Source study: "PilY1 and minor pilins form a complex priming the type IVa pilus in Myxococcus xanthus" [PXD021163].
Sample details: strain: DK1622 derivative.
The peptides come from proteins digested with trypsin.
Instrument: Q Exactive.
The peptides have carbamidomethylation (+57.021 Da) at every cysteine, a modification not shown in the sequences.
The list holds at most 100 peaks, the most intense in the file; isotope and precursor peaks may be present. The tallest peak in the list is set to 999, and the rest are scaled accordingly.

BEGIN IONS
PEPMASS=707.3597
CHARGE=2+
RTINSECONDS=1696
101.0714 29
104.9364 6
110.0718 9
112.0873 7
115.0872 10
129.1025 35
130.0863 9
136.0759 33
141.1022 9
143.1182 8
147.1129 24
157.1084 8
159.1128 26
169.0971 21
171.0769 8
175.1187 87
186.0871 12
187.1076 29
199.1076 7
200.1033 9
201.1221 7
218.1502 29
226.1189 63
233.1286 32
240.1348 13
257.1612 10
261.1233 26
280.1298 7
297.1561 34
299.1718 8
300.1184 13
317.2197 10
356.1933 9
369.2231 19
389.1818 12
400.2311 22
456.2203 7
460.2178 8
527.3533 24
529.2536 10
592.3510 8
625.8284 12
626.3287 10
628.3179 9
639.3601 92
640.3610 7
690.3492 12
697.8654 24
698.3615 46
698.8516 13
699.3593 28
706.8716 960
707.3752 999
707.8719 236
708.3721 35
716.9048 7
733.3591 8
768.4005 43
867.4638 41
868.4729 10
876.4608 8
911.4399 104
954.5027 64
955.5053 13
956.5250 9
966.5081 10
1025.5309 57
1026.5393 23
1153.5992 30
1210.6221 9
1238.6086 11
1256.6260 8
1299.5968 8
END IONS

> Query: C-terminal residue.
Arginine [R].

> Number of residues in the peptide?
Residue count: 13.

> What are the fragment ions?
[(101.07, "Imm-Q"), (112.09, "Imm-R-NH3"), (136.08, "Imm-Y"), (141.10, "internal-PA-CO"), (157.11, "y1-H2O"), (169.10, "internal-PA"), (175.12, "y1"), (200.10, "internal-QA"), (226.12, "internal-PQ"), (233.13, "a2"), (240.13, "internal-PAA"), (261.12, "b2"), (297.16, "internal-PQA"), (389.18, "b3"), (400.23, "y3"), (460.22, "b4"), (625.83, "y12^2"), (626.33, "y12^2 isotope"), (628.32, "b6-H2O"), (639.36, "y6"), (640.36, "y6 isotope"), (698.36, "precursor-H2O^2"), (698.85, "precursor-NH3^2"), (768.40, "y7"), (867.46, "y8"), (868.47, "y8 isotope"), (954.50, "y9"), (955.51, "y9 isotope"), (1025.53, "y10"), (1026.54, "y10 isotope"), (1153.60, "y11")]

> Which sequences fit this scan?
YPQASVEPAAPQR (99%)
Probable second peptide in the scan: SVSTEPDAVCPPR (2+), giving b2 187.11, y3 369.22, y4 529.25, y6 699.36, y8 911.44